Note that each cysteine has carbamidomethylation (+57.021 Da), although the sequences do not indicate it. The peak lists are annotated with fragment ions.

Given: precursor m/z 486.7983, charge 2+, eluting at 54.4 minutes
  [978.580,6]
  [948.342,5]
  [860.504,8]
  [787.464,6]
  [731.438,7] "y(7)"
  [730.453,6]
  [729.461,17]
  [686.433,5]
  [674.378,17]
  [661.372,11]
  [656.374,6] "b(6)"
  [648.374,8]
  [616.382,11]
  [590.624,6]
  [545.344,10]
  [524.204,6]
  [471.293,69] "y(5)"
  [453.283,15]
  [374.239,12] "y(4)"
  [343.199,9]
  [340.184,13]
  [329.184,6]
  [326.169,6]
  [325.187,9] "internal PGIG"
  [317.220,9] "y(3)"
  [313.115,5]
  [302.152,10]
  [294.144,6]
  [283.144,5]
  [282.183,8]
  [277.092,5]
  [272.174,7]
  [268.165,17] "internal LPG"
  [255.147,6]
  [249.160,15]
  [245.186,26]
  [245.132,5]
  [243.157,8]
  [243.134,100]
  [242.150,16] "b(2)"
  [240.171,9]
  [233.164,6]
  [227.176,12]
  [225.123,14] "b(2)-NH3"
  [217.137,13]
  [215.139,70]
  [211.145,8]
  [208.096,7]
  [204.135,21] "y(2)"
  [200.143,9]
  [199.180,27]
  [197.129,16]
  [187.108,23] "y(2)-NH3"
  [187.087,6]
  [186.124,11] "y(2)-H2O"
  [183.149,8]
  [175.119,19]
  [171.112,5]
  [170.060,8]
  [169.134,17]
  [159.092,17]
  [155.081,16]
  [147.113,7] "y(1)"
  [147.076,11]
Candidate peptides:
1. IQFLPGIGK [99%]
Chemical formula: C47H77N11O11
Monoisotopic mass: 971.5804 Da
Mass error: +1.7 ppm
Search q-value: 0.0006
Species: Madurella mycetomatis
Neutral mass: 971.582 Da

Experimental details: The sample originates from Madurella mycetomatis. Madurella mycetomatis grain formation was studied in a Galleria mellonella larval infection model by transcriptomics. Sample conditions: strain: MM55; material: mycelia; treatment: iron limitation; time: 7 days; medium: iron-deplete yeast nitrogen base with glucose and glutamine, pH 6.5; extract: SDS lysate, FASP tryptic digest. The sample was digested using trypsin. Instrument: Q Exactive; fragmentation: HCD.